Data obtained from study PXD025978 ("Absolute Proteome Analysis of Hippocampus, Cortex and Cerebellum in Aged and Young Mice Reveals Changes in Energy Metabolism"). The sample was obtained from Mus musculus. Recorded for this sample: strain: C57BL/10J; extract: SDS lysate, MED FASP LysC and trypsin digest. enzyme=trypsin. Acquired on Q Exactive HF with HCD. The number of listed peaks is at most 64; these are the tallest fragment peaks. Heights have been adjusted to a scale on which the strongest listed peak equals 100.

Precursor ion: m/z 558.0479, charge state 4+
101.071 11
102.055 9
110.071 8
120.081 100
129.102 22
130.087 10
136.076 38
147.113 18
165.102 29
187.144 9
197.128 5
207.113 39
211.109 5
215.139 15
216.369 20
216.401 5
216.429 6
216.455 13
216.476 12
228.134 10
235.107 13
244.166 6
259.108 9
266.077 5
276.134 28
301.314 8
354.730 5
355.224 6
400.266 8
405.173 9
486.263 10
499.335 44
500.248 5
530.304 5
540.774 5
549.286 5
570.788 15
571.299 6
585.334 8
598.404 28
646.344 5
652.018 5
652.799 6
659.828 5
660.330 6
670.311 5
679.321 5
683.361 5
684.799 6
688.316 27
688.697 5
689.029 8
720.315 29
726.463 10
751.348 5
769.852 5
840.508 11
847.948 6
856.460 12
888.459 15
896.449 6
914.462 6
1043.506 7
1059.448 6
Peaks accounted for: 147.11 y1 | 244.17 y2 | 400.27 y3 | 499.34 y4 | 598.40 y5 | 726.46 y6 | 840.51 y7 | 856.46 y15++ | 652.02 y17+++ | 276.13 b2 | 405.17 b3 | 659.83 b11++ | 129.10 y1-H2O | 130.09 y1-NH3 | 355.22 y6-NH3++ | 847.95 y15-NH3++ | 259.11 b2-NH3 | 500.25 b4-H2O | 101.07 imm(Q) | 102.06 imm(E) | 120.08 imm(F) | 660.33 b11++ M+1
Matches:
#1 FQEIINRSNSEANQVVRPK, almost certain
Modified residues: none
Formula: C95H157N31O31
Theoretical neutral mass: 2228.1662 Da
Intensity explained: 45%
Cleavages seen: 11 of 18
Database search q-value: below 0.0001
Source protein: E3 ubiquitin-protein ligase UBR3 (Ubr3, Q5U430)
Observed mass: 2228.162 Da
Order not fixed by the main ion series: F1-Q2, I5-E11